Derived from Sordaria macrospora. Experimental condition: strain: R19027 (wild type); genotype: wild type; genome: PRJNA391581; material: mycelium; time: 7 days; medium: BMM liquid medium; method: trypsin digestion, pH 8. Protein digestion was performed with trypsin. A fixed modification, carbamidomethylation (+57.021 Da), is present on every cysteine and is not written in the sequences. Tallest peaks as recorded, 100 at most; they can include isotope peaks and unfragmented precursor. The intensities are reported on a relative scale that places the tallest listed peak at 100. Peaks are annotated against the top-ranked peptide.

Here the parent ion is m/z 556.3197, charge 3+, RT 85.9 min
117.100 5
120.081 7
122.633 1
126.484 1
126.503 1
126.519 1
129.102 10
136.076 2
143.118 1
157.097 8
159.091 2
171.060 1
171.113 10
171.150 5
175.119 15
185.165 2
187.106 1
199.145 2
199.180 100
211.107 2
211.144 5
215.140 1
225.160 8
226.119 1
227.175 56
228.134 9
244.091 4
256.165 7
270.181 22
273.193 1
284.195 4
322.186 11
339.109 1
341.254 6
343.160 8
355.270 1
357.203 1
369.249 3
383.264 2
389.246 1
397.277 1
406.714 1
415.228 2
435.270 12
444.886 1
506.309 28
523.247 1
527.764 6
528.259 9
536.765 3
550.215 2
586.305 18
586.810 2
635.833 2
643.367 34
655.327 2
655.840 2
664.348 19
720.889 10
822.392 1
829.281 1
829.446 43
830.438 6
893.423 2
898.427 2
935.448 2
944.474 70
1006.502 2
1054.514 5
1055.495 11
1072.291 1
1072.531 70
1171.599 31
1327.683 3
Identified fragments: 175.119: y1, 322.186: y2, 435.270: y3, 506.309: y4, 643.367: y5, 829.446: y6, 415.228: y6^2, 944.474: y7, 1072.531: y8, 536.765: y8^2, 1171.599: y9, 586.305: y9^2, 635.833: y10^2, 1327.683: y11, 664.348: y11^2, 720.889: y12^2, 227.175: b2, 397.277: b4, 406.714: y6-NH3^2, 1054.514: y8-H2O, 1055.495: y8-NH3, 527.764: y8-H2O^2, 528.259: y8-NH3^2, 655.840: y11-NH3^2, 199.180: a2, 129.102: internal-GV-CO, 143.118: internal-IG-CO, 157.097: internal-GV, 171.113: internal-IG, 171.150: internal-VV-CO, 199.145: internal-VV, 228.134: internal-VQ, 244.091: internal-QD, 256.165: internal-GVV, 270.181: internal-IGV, 284.195: internal-LIG, 343.160: internal-VQD, 369.249: internal-IGVV, 383.264: internal-LIGV, 120.081: immonium F, 159.091: immonium W, 586.810: y9^2 M+1
Potential peptides:
  LLIGVVQDWHALFR, 99%
PTMs: none; Formula: C80H123N21O18; Error: +1.1 ppm; Matched intensity: 91%; Bond coverage: 12 of 13; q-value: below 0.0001; From protein: Methyltransferase (SMACR_08783, A0A8S8ZKI3); Measured neutral mass: 1665.937 Da; Order taken from the database: none